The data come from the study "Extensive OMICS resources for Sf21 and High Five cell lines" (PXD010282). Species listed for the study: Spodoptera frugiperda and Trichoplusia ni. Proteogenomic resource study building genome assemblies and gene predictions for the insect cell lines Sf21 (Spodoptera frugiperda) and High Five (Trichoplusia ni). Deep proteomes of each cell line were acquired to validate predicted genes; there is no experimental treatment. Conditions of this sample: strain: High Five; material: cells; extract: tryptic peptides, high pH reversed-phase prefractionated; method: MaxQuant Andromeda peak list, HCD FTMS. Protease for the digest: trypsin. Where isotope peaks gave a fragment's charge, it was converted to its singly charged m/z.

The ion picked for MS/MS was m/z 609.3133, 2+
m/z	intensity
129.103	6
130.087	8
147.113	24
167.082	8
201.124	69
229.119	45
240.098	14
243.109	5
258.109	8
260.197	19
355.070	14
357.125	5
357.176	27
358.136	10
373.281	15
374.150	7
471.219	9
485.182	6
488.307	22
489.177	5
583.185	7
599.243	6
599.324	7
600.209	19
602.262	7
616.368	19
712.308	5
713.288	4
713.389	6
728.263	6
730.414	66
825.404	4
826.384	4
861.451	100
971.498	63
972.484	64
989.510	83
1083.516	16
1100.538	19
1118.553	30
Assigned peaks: 147.113 = y1 | 260.197 = y2 | 373.281 = y3 | 488.307 = y4 | 616.368 = y5 | 730.414 = y6 | 861.451 = y7 | 989.510 = y8 | 1118.553 = y9 | 229.119 = b2 | 357.176 = b3 | 602.262 = b5 | 129.103 = y1-H2O | 130.087 = y1-NH3 | 713.389 = y6-NH3 | 971.498 = y8-H2O | 972.484 = y8-NH3 | 1100.538 = y9-H2O | 712.308 = b6-H2O | 713.288 = b6-NH3 | 201.124 = a2 | 240.098 = int. EQ-H2O | 243.109 = int. NQ | 258.109 = int. EQ | 358.136 = int. NQD | 374.150 = int. QMN | 471.219 = int. NQDL | 489.177 = int. MNQD
Proposed peptide: VEQMNQDLLK (99%)
Calculated mass: 1216.6122 Da
Bonds covered: 9 of 9
Source protein: Isoleucine--tRNA ligase, cytoplasmic (LOC113503469, A0A7E5WKN8)
Neutral mass: 1216.612 Da
Residues the ladder does not order: none